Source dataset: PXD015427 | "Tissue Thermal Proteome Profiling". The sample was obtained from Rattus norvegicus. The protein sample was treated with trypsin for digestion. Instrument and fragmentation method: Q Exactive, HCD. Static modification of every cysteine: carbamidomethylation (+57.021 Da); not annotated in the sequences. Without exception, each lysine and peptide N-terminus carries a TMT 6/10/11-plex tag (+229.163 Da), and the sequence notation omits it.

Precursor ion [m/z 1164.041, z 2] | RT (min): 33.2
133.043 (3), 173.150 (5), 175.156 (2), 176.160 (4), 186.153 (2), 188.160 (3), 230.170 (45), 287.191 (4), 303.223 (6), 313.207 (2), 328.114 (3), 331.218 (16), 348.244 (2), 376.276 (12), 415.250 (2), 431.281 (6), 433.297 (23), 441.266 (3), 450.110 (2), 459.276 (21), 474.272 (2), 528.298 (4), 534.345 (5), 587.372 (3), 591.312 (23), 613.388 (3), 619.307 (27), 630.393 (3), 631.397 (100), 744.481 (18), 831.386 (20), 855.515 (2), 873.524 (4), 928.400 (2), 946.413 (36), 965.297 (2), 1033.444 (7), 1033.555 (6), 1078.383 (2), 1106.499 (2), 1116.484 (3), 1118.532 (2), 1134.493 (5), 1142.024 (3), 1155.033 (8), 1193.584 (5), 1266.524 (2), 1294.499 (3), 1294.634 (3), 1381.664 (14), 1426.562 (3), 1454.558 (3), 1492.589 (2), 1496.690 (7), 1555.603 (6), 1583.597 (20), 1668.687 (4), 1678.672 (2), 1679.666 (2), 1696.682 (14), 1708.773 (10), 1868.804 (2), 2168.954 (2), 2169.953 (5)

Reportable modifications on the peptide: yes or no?
Modifications to report: none.

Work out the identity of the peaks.
- 376.276: y1
- 433.297: y2
- 534.345: y3
- 631.397: y4
- 744.481: y5
- 873.524: y6
- 1033.555: y7
- 1193.584: y8
- 1294.634: y9
- 1381.664: y10
- 1496.690: y11
- 1708.773: y13
- 1868.804: y14
- 331.218: b1
- 459.276: b2
- 619.307: b3
- 831.386: b5
- 946.413: b6
- 1033.444: b7
- 1134.493: b8
- 1454.558: b10
- 1583.597: b11
- 1696.682: b12
- 613.388: y4-H2O
- 855.515: y6-H2O
- 441.266: b2-H2O
- 928.400: b6-H2O
- 1116.484: b8-H2O
- 1678.672: b12-H2O
- 1679.666: b12-NH3
- 303.223: a1
- 431.281: a2
- 591.312: a3
- 1106.499: a8
- 1426.562: a10
- 1555.603: a11
- 1668.687: a12
- 1155.033: precursor-H2O 2+
- 328.114: int. PDD
- 450.110: int. CCE
- 133.043: immonium C(cam)
- 230.170: whole tag

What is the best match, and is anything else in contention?
#1 TQCPDDSTCCELPTGK [99%]